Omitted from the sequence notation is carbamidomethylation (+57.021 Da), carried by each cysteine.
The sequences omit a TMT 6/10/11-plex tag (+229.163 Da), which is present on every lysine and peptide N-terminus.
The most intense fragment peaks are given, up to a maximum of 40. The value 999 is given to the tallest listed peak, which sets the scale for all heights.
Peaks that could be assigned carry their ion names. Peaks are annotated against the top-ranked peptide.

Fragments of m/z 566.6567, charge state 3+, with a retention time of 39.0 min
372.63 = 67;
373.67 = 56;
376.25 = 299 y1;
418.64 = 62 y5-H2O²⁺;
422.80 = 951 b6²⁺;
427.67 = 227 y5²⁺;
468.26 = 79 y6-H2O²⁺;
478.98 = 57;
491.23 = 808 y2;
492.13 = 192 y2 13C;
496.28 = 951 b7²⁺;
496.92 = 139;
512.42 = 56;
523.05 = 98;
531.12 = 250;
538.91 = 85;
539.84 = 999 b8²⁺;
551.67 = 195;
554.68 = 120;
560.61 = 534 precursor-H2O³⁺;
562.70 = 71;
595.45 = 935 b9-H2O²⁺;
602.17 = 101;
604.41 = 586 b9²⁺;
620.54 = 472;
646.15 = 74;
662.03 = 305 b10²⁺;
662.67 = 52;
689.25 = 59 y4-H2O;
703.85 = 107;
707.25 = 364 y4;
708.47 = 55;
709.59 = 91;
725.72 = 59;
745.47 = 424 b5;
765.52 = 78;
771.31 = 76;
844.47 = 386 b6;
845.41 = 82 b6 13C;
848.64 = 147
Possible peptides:
* SVVMVVFSEDK | firm, 99%
Modifications: only the fixed ones | Elemental formula: C71[13C]8H130N14[15N]2O22S | Precursor error: +0.4 ppm | Intensity explained: 77% | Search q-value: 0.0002 | From protein: Grainyhead-like protein 2 homolog (GRHL2, Q6ISB3) | Neutral mass: 1696.948 Da | Order not fixed by the main ion series: S1-V5

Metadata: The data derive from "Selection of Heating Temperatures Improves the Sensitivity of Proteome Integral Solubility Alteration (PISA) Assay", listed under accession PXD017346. The sample derives from Homo sapiens. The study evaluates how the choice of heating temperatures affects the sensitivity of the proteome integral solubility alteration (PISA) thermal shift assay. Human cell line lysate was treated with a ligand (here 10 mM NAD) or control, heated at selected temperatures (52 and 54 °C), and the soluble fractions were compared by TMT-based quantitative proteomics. The sample: material: cell line lysate. The digesting enzyme was trypsin. Run on Orbitrap Fusion, fragmented with CID. Expect fragment mass errors of up to 0.5 m/z.